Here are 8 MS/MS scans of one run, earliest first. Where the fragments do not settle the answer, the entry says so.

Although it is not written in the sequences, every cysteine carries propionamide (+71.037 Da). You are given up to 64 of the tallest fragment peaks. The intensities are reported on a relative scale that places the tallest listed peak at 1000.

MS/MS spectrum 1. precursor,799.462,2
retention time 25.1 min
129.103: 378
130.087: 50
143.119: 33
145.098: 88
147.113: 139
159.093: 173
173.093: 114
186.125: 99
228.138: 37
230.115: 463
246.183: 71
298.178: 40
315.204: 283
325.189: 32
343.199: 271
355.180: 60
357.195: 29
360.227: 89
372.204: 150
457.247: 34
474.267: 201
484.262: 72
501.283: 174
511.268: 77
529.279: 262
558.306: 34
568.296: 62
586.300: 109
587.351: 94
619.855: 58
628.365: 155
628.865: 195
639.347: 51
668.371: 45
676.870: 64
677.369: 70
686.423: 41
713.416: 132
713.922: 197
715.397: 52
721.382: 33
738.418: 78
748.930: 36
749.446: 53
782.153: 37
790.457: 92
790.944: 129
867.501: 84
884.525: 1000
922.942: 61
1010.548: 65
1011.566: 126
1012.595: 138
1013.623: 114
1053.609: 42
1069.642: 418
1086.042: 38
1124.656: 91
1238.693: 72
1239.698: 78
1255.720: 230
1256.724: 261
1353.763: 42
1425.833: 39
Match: TAGLWGKPTVINNVK (prob. 99%)
Cleavages seen: 13 of 14
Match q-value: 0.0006
Measured neutral mass: 1596.909 Da
Fragment matches:
y1-18	129.10
y1-17	130.09
a2	145.10
y1	147.11
immonium W	159.09
b2	173.09
internal-GK	186.13
b3	230.12
y2	246.18
internal-PTV	298.18
a4	315.20
b4-18	325.19
b4	343.20
internal-GLW	357.20
y3	360.23
internal-WGK	372.20
y4-17	457.25
y4	474.27
a5	501.28
b5-18	511.27
b5	529.28
a6	558.31
b6-18	568.30
b6	586.30
y5	587.35
b12^2+	619.86
y11^2+	628.37
y11^2+ 13C	628.87
internal-PTVINN	639.35
b13^2+	676.87
b13^2+ 13C	677.37
y6	686.42
y13^2+	713.42
y13^2+ 13C	713.92
y14^2+	748.93
precursor-18^2+	790.46
precursor-17^2+	790.94
y8-17	867.50
y8	884.53
b10	1011.57
y10	1069.64
b11	1124.66
b12	1238.69
b12 13C	1239.70
y11	1255.72
y11 13C	1256.72
y13	1425.83

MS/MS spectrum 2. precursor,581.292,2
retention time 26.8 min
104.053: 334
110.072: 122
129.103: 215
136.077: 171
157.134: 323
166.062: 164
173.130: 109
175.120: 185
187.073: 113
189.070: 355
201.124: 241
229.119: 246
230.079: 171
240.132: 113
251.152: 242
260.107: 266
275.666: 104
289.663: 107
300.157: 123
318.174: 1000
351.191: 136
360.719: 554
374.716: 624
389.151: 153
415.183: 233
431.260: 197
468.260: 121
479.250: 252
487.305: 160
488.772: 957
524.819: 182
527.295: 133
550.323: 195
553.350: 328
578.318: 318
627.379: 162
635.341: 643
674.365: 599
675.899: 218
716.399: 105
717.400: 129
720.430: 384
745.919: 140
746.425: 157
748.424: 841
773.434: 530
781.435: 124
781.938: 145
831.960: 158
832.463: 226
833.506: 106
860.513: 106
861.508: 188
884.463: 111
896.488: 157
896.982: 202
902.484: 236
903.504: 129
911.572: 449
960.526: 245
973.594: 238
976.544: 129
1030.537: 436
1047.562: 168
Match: MGAEVFH(ox)NLK (prob. 55%)
Measured neutral mass: 1160.569 Da
Fragment matches:
immonium M	104.05
immonium H	110.07
y1-18	129.10
b2	189.07
b3	260.11
b4	389.15
y4	527.30
y5	674.37
y6	773.43
y7-18	884.46
y7	902.48
y9	1030.54

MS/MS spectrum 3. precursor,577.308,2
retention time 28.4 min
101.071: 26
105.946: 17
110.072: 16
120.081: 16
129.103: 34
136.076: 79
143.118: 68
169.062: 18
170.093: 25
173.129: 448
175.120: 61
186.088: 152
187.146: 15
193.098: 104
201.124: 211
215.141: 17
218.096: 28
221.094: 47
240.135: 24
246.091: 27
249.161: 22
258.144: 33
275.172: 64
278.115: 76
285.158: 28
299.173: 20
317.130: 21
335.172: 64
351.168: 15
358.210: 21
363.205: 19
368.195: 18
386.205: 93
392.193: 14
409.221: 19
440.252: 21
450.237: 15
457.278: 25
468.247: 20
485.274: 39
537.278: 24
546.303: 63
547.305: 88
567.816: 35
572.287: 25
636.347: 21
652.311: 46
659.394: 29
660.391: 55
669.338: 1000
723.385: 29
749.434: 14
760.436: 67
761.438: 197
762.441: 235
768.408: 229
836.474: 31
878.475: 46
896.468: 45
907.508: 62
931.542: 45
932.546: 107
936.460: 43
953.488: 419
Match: unidentified
Measured neutral mass: 1152.601 Da

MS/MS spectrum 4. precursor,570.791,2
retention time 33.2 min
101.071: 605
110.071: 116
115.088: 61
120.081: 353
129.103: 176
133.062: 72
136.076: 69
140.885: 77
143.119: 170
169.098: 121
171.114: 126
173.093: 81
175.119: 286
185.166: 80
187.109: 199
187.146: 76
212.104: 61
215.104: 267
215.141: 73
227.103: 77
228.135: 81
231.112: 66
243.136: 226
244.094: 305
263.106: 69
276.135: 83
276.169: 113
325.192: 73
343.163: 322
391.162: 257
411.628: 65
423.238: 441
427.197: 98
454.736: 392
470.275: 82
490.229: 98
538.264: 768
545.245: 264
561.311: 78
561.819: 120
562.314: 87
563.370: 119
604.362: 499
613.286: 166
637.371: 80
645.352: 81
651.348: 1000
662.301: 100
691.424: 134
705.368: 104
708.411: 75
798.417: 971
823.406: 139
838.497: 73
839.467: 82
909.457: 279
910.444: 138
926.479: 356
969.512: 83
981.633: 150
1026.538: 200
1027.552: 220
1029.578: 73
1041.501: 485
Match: VDQFLDFTR (prob. 99%)
Cleavages seen: 8 of 8
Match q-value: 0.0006
Measured neutral mass: 1139.567 Da
Fragment matches:
immonium Q	101.07
immonium F	120.08
y1	175.12
a2	187.11
b2	215.10
internal-DQ	244.09
internal-DF	263.11
internal-QF	276.14
y2	276.17
b3	343.16
internal-DQF	391.16
y3	423.24
y7-18^2+	454.74
b4	490.23
y4	538.26
y5	651.35
y6	798.42
y7-17	909.46
y7	926.48
y8	1041.50

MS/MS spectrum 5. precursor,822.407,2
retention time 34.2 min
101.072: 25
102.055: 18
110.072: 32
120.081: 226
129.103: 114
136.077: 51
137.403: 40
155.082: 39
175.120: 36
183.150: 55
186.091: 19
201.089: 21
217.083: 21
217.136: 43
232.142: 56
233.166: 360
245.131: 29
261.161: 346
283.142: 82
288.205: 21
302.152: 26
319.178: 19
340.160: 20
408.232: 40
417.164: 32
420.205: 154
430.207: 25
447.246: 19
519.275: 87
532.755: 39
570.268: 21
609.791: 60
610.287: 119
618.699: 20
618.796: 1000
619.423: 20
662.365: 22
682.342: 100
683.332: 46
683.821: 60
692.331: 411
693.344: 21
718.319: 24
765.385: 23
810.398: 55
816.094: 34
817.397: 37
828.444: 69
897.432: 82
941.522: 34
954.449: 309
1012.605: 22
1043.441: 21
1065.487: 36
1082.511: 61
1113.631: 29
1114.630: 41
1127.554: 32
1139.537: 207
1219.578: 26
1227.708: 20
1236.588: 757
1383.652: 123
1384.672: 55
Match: FIFPGQGSQYVGMGR (prob. 99%)
Cleavages seen: 12 of 14
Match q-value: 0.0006
Measured neutral mass: 1642.799 Da
Fragment matches:
immonium Q	101.07
immonium F	120.08
immonium Y	136.08
internal-PG	155.08
y1	175.12
internal-FP-28	217.14
y2	232.14
a2	233.17
internal-FP	245.13
b2	261.16
internal-PGQ	283.14
internal-FPG	302.15
b3	408.23
y4	420.21
y5	519.28
y10-18^2+	532.76
y11^2+	570.27
y12-18^2+	609.79
y12-17^2+	610.29
y12^2+	618.80
y6	682.34
y13-18^2+	683.33
y13-17^2+	683.82
y13^2+	692.33
y7	810.40
b8-17	817.40
y8	897.43
y9	954.45
y10-17	1065.49
y10	1082.51
y11	1139.54
y12	1236.59
y13	1383.65

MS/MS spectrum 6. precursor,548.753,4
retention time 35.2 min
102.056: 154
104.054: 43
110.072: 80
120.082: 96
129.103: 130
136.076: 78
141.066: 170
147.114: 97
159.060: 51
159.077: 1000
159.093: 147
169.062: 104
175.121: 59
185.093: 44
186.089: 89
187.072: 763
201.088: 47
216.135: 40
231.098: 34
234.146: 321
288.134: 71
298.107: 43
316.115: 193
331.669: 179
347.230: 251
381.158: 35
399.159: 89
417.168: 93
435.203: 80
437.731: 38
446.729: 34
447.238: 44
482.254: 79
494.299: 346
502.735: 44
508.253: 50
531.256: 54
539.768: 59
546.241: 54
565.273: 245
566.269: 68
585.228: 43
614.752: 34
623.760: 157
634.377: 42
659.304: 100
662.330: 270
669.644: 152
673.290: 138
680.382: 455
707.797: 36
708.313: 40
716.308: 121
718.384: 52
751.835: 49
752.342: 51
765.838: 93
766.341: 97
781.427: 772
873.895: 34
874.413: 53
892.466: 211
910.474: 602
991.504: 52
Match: ANPYIFWKEEDVPGGFER with a calcium ion in place of two protons (+37.947 Da); the site is not settled (prob. 40%)
Measured neutral mass: 2190.983 Da
Fragment matches:
immonium E	102.06
immonium F	120.08
immonium Y	136.08
immonium W	159.09
b2-17	169.06
y1	175.12
b2	186.09
y6^2+	331.67
y4	508.25
y5	565.27
y6	662.33
y16^3+	669.64
b11-17^2+	707.80
b11^2+	716.31
b12^2+	765.84
b12^2+ 13C	766.34
y14^2+	873.90

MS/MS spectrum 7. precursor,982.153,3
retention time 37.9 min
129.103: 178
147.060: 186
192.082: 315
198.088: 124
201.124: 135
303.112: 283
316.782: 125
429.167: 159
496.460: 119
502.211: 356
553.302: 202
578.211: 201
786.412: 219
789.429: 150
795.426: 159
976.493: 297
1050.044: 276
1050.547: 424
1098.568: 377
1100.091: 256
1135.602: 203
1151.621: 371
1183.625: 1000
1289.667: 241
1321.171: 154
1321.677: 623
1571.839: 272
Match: CQSGMPAVGEVLEPFTKPHLVSGWM(ox)R isolated at M+1 (prob. 30%); CQSGMPAVGEVLEPFTKPHLVSGW(ox)MR isolated at M+1 (prob. 15%); CQSGMPAVGEVLEPFTKPH(ox)LVSGWMR isolated at M+1 (prob. 10%); CQSGMPAVGEVLEPFTKP(ox)HLVSGWMR isolated at M+1 (prob. 5%)
Measured neutral mass: 2943.437 Da (M+1 peak)
Fragment matches (top candidate):
a1	147.06
b2	303.11
internal-PAVGEV	553.30
b5	578.21
y13^2+	786.41
y18^2+	1050.04
y18^2+ 13C	1050.55
y9	1098.57
y21-64^2+	1151.62
y21^2+	1183.63
y24^2+	1321.17
y24^2+ 13C	1321.68
y13	1571.84

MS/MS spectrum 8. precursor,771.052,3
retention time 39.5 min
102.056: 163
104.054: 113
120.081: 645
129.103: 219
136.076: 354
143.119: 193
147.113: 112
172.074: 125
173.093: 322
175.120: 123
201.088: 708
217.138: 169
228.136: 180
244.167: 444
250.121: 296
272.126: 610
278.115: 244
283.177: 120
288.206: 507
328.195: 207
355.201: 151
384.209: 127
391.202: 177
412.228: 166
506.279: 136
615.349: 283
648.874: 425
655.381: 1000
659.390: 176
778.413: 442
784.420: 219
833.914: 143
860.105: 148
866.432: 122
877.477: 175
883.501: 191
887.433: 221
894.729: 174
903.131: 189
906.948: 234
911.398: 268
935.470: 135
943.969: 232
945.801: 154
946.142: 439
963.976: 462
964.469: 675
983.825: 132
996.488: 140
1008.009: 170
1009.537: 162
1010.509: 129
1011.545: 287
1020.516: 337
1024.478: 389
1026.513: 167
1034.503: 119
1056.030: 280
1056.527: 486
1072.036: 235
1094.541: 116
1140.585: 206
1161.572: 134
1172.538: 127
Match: AEAINFDQIFEGAVEPGKEPK and a sodium ion in place of a proton (+21.982 Da), position not fixed by the fragments (prob. 90%)
Measured neutral mass: 2310.134 Da
Fragment matches:
immonium E	102.06
immonium F	120.08
y1-18	129.10
y1	147.11
a2	173.09
b2	201.09
internal-IN	228.14
y2	244.17
b3	272.13
internal-PGK	283.18
y6^2+	328.20
y3-18	355.20
y7-17^2+	384.21
y10^2+	506.28
y6	655.38
y7	784.42
y8	883.50
y16^2+	906.95
b8	911.40
y17^2+	963.98
a9	996.49
y10	1011.55
y18^2+	1020.52
b9	1024.48
b19^2+	1034.50
y19^2+	1056.03
y19^2+ 13C	1056.53
y11	1140.59

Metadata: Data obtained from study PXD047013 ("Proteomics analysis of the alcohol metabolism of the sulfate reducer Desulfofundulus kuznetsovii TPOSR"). The sample originates from Desulfofundulus sp. TPOSR. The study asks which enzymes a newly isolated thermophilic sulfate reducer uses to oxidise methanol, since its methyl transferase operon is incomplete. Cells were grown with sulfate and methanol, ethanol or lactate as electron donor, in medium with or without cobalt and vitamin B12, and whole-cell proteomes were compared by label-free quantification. Sample details: strain: TPOSR (DSM 110707); genome: GCF_011393055.1; material: cells; treatment: lactate (20 mM) as electron donor; time: mid-exponential phase. Proteins were proteolysed with trypsin. Which instrument and fragmentation? Orbitrap Exploris 480 and HCD.